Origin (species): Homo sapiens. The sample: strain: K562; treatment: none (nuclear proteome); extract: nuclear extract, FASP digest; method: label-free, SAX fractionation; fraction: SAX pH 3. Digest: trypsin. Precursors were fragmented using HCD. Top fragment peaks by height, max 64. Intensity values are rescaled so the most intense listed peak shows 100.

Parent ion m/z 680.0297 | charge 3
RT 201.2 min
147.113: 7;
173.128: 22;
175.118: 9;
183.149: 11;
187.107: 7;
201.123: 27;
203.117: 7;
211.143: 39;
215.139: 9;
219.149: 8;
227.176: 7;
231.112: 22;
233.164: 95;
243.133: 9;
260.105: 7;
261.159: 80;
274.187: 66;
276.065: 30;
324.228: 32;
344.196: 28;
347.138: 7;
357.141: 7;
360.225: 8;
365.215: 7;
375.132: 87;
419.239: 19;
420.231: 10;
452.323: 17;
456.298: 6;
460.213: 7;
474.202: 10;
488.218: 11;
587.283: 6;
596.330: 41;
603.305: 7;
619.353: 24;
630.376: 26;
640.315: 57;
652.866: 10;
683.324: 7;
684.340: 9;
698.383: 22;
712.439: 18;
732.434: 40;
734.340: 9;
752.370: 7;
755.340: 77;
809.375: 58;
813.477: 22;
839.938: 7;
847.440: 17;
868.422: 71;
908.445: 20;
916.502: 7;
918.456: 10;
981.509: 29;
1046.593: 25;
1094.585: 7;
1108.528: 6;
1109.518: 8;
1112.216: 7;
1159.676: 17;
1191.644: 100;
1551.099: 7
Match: LFVC(cam)DVLPLIIN(deam)NHDVR, almost certain
Mods: carbamidomethylation on C4 and deamidation on N12
Molecular formula: C92H148N24O26S
Matched intensity: 61%
Organism: Homo sapiens
Order not shown by the fragments: L1-F2, C4-V6, N13-D15
Fragment annotation:
175.118 → y1
274.187 → y2
640.315 → y5
755.340 → y6
868.422 → y7
981.509 → y8
1094.585 → y9
1191.644 → y10
596.330 → y10++
652.866 → y11++
839.938 → y14++
261.159 → b2
360.225 → b3
847.440 → b7
233.164 → a2
183.149 → internal LP-CO
211.143 → internal LP
227.176 → internal LI
260.105 → internal VC(cam)
276.065 → internal C(cam)D
324.228 → internal LPL
375.132 → internal VC(cam)D
474.202 → internal VC(cam)DV
488.218 → internal C(cam)DVL